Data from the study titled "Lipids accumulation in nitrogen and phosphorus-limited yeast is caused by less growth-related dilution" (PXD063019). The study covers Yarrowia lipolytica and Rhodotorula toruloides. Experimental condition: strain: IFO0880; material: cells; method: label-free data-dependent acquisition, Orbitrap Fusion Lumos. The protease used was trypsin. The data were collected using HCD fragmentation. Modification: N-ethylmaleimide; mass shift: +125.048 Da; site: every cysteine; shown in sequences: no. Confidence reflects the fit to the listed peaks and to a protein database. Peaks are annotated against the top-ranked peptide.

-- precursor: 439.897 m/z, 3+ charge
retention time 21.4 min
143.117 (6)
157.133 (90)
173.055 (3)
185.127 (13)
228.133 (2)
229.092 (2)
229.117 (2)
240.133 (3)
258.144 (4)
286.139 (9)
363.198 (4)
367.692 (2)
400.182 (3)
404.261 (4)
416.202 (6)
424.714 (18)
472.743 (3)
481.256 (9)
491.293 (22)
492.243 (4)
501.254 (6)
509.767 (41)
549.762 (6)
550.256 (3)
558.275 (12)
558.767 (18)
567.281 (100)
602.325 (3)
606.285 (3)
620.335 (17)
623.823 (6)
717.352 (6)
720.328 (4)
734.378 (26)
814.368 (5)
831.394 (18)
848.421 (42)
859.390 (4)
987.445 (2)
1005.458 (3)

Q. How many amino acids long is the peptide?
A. 12 residues long.

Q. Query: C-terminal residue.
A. Lysine (K).

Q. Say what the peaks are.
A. 567.281 is y10^2; 157.133 is a2; 848.421 is y7; 509.767 is y9^2; 734.378 is y6; 491.293 is y4; 424.714 is y7^2; 831.394 is y7-NH3; 558.767 is y10-NH3^2; 620.335 is y5; 185.127 is b2; 558.275 is y10-H2O^2; 481.256 is y8^2; 286.139 is int. IDG; 416.202 is y7-NH3^2; 623.823 is y11^2; 717.352 is y6-NH3; 501.254 is y9-NH3^2; 404.261 is y3; 602.325 is y5-H2O; 173.055 is int. DG; 472.743 is y8-NH3^2; 400.182 is int. DGLN; 367.692 is y6^2; 229.117 is int. ID; 228.133 is int. LN; 229.092 is int. NN

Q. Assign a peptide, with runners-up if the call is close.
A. AIDGLNNESTRK
Match confidence: confident, 99%
Lower-ranked matches: none found

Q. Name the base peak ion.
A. It is y10^2 at m/z 567.281: the last 10 residues (DGLNNESTRK), charge 2+.